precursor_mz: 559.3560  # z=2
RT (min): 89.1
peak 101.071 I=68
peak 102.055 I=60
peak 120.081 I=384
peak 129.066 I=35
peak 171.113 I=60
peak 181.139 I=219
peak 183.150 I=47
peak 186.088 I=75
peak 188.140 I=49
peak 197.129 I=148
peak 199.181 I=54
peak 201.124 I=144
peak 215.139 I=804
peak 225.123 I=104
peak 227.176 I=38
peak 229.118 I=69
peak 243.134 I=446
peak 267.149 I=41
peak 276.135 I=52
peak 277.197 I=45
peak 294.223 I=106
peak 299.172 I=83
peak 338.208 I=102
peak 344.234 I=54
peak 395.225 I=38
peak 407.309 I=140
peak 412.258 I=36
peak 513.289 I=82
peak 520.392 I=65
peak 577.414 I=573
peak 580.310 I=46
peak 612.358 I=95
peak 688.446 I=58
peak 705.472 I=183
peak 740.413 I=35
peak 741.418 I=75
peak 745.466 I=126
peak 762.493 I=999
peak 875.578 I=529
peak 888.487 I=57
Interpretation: ELLGQGLLLR[+6.0201]
P(correct): 0.99
PTMs: a heavy SILAC label on R10
Error: +1.1 ppm
Share of listed intensity explained: 79%
Cleavages seen: 8 of 9
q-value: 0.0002
Residues the ladder does not order: E1-L2
Annotated peaks: y7 at 762.493, a2 at 215.139, y5 at 577.414, y8 at 875.578, b2 at 243.134, y1 at 181.139, y6 at 705.472, y3 at 407.309, y7-NH3 at 745.466, y2 at 294.223, b2-H2O at 225.123, b3-H2O at 338.208, LGQ internal at 299.172, GQ internal at 186.088, Q immonium at 101.071, y4 at 520.392, a1 at 102.055, LG internal at 171.113, y6-NH3 at 688.446, LL-CO internal at 199.181, b6-H2O at 580.310, y2-NH3 at 277.197, LL internal at 227.176, b4-H2O at 395.225, LLGQ internal at 412.258

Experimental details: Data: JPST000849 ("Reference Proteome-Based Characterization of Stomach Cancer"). Organism of origin: Homo sapiens. Gastric cancer cell lysates mixed with a heavy SILAC-labelled reference proteome, digested, peptides fractionated, and fractions analysed by LC-MS/MS on a Q Exactive. Sample conditions: strain: SNU-1; material: cells; health: stomach cancer; fraction: fraction 7. Digestion: trypsin. Instrument: Q Exactive, HCD.